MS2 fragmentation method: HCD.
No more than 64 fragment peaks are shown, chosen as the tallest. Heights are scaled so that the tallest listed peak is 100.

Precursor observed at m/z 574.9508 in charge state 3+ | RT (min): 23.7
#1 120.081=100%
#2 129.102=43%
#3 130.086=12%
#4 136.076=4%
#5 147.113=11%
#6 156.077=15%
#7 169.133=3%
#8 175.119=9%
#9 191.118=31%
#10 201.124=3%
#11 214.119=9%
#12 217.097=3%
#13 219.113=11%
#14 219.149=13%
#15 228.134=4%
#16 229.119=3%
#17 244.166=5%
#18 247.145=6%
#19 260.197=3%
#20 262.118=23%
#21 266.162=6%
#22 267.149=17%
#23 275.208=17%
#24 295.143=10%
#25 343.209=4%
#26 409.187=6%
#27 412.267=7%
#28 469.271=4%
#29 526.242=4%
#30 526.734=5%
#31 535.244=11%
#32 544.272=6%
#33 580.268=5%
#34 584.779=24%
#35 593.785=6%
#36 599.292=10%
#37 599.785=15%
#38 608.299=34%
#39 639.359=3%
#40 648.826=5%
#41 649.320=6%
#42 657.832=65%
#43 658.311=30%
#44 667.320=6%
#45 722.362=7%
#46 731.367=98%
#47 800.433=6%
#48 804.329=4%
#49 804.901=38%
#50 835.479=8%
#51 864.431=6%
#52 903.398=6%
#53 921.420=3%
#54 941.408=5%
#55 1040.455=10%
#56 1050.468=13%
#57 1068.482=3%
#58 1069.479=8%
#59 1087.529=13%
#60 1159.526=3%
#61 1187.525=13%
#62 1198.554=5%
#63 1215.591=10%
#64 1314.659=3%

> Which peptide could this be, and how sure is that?
[Carbamyl]-AFFVQTC[Carbamidomethyl]REEHKK
Conf.: near certain, 99%

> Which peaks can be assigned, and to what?
147.113: y1
275.208: y2
412.267: y3
1087.529: y8
544.272: y8²⁺
1215.591: y9
608.299: y9²⁺
1314.659: y10
657.832: y10²⁺
731.367: y11²⁺
804.901: y12²⁺
262.118: b2
409.187: b3
129.102: y1-H2O
130.086: y1-NH3
1198.554: y9-NH3
599.292: y9-H2O²⁺
599.785: y9-NH3²⁺
648.826: y10-H2O²⁺
649.320: y10-NH3²⁺
722.362: y11-H2O²⁺
219.149: int. FV-CO
228.134: int. VQ
247.145: int. FV
266.162: int. HK
267.149: int. FF-CO
295.143: int. FF
120.081: immonium F

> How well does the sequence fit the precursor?
The m/z should be 574.9509 in theory, so the error is -0.1 ppm.

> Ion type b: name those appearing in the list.
b2 and b3.